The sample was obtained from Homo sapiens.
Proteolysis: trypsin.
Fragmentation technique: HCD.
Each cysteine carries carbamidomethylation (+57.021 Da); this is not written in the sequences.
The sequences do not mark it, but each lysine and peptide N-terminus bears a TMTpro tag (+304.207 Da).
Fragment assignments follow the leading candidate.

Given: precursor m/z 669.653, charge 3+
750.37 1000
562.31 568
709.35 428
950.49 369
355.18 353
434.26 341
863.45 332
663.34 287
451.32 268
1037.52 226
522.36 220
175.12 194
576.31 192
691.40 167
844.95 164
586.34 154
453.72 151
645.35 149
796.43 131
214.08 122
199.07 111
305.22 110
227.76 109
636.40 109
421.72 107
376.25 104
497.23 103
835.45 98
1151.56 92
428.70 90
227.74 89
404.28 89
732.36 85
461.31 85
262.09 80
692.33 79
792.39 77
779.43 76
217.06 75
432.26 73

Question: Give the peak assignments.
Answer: 175.12 is y1, 432.26 is y4, 576.31 is y6, 663.34 is y7, 750.37 is y8, 863.45 is y9, 950.49 is y10, 1037.52 is y11, 1151.56 is y12, 434.26 is b1, 562.31 is b2, 709.35 is b3, 732.36 is y8-H2O, 645.35 is b3-CH4SO, 692.33 is b3-NH3, 262.09 is M(+15.99)N internal, 305.22 is tag ion

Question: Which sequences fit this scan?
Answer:
1. EQM(+15.99)M(+15.99)NSSISSGSGSLR (confidence 99%)